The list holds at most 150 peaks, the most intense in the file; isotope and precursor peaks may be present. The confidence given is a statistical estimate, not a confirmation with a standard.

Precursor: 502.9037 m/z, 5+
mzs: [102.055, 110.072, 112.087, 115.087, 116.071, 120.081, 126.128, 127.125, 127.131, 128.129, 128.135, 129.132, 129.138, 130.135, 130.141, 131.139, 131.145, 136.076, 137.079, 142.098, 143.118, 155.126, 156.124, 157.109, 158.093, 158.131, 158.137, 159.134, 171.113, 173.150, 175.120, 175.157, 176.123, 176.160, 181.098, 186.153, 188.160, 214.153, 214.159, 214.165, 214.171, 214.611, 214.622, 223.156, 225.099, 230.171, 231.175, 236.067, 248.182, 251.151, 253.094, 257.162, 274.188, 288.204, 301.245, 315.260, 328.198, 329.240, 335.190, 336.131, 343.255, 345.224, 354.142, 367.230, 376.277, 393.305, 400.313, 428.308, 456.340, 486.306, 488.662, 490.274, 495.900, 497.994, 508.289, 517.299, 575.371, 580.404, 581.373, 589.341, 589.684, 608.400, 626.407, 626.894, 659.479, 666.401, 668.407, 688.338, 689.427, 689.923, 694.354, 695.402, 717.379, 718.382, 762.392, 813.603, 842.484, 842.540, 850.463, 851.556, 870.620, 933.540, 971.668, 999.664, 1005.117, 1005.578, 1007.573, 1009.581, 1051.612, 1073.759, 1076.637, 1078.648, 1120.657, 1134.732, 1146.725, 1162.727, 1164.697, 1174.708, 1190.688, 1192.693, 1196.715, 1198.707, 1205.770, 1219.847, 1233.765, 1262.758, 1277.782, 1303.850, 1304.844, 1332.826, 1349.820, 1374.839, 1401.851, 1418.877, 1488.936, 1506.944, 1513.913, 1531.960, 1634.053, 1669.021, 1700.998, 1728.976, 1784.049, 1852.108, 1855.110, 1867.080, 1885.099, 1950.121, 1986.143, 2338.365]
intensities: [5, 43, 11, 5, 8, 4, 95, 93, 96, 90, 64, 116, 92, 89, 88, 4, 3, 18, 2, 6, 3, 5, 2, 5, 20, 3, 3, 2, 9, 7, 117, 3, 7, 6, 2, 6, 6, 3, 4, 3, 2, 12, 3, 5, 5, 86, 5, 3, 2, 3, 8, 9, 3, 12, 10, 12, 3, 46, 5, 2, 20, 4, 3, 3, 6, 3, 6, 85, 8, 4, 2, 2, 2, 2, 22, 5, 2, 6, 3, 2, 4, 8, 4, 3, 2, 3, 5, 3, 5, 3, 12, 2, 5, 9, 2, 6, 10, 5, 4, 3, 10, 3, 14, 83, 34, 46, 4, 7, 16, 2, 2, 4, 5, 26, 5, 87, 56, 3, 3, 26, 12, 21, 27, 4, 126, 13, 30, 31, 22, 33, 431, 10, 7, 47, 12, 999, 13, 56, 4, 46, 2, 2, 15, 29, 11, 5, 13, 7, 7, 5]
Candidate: (+229.16)-VVPTTDHIDTEK(+229.16)LK(+229.16)AR - confident
Elemental formula: C103[13C]12H195N26[15N]3O32
Calculated monoisotopic mass: 2509.4837 Da
Precursor error: -0.6 ppm
Intensity explained: 37%
Cleavages seen: 11 of 15
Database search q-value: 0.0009
Organism: Homo sapiens
Precursor neutral mass: 2509.482 Da
Stretches of unproven order: T10-E11, K12-A15
Peak identities: y1 at 175.120; y5 at 1073.759; y7 at 1303.850; y8 at 1418.877; y9 at 1531.960; y10 at 1669.021; y11 at 1784.049; y12 at 1885.099; y13 at 1986.143; b1 at 329.240; b2 at 428.308; b4 at 626.407; b6 at 842.484; b7^2 at 490.274; y1-18 at 157.109; y1-17 at 158.093; y8-17 at 1401.851; y12-18 at 1867.080; b4-18 at 608.400; a1 at 301.245; a2 at 400.313; Imm-E at 102.055; Imm-H at 110.072; Imm-R-17 at 112.087; cleaved tag at 230.171; reporter at 126.128; reporter at 127.125; reporter at 127.131; reporter at 128.129; reporter at 128.135; reporter at 129.132; reporter at 129.138; reporter at 130.135; reporter at 130.141; reporter at 131.139; reporter at 131.145; y1 iso1 at 176.123; cleaved tag iso1 at 231.175; y7 iso1 at 1304.844

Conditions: The sample was taken from Homo sapiens. Digested with trypsin. Data acquired on Q Exactive HF-X. Fragment peaks have been charge-reduced to 1+ wherever their charge could be determined.